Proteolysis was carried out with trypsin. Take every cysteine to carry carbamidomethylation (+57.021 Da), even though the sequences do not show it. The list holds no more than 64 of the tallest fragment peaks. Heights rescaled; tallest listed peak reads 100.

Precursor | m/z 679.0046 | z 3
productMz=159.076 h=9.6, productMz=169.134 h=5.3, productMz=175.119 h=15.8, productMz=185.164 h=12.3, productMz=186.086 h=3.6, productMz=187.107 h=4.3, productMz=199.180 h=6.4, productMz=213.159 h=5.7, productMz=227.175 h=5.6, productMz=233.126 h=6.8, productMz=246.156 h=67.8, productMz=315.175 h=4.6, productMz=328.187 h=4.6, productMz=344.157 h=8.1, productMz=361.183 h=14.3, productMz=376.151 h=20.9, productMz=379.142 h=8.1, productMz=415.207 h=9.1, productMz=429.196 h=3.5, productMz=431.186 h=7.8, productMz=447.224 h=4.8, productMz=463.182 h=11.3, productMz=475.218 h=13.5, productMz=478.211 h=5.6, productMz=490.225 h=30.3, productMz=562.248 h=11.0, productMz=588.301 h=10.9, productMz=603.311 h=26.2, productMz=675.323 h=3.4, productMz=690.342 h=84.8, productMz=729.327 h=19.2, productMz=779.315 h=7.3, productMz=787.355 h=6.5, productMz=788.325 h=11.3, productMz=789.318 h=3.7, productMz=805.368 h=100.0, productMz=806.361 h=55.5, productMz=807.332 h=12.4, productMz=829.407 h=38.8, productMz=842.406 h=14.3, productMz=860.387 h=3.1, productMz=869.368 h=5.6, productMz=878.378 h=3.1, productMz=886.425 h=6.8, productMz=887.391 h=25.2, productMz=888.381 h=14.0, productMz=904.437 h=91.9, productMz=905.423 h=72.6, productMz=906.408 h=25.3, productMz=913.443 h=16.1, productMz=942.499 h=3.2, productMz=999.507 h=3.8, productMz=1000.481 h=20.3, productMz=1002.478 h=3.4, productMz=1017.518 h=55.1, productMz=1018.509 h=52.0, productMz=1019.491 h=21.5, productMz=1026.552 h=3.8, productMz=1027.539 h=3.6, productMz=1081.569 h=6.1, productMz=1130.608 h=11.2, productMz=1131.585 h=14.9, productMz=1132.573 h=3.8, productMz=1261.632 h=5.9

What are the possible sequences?
1. SAGQSPYDVIIVDSIEDAR (confidence 99%)

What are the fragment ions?
159.076 [b2+], 175.119 [y1+], 185.164 [int(VI-CO)], 186.086 [int(GQ)], 199.180 [int(II-CO)], 213.159 [int(VI)], 227.175 [int(II)], 246.156 [y2+], 328.187 [int(DVI)], 344.157 [b4+], 361.183 [y3+], 376.151 [int(PYD)], 429.196 [int(IEDA)], 431.186 [b5+], 463.182 [int(SPYD)], 475.218 [int(PYDV)], 490.225 [y4+], 588.301 [int(PYDVI)], 603.311 [y5+], 690.342 [y6+], 787.355 [y7-H2O+], 788.325 [b8-H2O+], 805.368 [y7+], 886.425 [y8-H2O+], 887.391 [b9-H2O+], 888.381 [b9-NH3+], 904.437 [y8+], 999.507 [y9-H2O+], 1000.481 [b10-H2O+], 1017.518 [y9+], 1130.608 [y10+]

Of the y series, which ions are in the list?
y1, y2, y3, y4, y5, y6, y7, y8, y9 and y10.